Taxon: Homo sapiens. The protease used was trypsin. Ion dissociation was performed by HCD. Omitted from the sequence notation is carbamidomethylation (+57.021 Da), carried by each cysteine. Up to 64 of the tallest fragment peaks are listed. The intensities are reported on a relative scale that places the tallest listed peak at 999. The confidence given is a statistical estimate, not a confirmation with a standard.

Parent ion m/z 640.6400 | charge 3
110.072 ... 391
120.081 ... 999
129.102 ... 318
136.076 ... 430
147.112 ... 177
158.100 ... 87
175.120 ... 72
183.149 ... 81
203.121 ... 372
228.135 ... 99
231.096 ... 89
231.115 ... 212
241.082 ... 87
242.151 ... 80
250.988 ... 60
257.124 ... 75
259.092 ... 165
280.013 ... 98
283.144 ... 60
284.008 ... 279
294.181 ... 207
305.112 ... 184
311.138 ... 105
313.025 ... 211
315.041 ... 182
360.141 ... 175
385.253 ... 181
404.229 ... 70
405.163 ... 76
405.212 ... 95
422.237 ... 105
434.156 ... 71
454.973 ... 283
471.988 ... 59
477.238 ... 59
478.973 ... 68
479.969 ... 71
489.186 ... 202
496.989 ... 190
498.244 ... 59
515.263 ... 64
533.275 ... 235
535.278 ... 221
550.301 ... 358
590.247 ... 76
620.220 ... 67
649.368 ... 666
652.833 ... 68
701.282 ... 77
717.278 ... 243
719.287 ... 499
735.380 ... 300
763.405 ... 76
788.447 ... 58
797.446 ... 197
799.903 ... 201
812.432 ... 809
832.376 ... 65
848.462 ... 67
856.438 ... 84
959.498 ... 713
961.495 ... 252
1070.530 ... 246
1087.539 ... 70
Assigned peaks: 147.112 y_1, 294.181 y_2, 422.237 y_3, 550.301 y_4, 649.368 y_5, 812.432 y_6, 959.498 y_7, 231.115 b_2, 590.247 b_5, 719.287 b_6, 832.376 b_7, 129.102 y_1-H2O, 404.229 y_3-H2O, 405.212 y_3-NH3, 533.275 y_4-NH3, 701.282 b_6-H2O, 203.121 a_2, 228.135 int VQ, 231.096 int TE, 241.082 int EE-H2O, 257.124 int QQ, 259.092 int EE, 283.144 int FY-CO, 311.138 int FY, 360.141 int TEE, 489.186 int TEEE, 120.081 immonium F, 136.076 immonium Y
Rank 1: MVTEEEIQ(deam)FYVQQFK - 0.80 / MVTEEEIQFYVQQFK via the M+1 peak - 0.20
The 1 Da shift has two readings: isotope or deamidation.
Protein's organism: Homo sapiens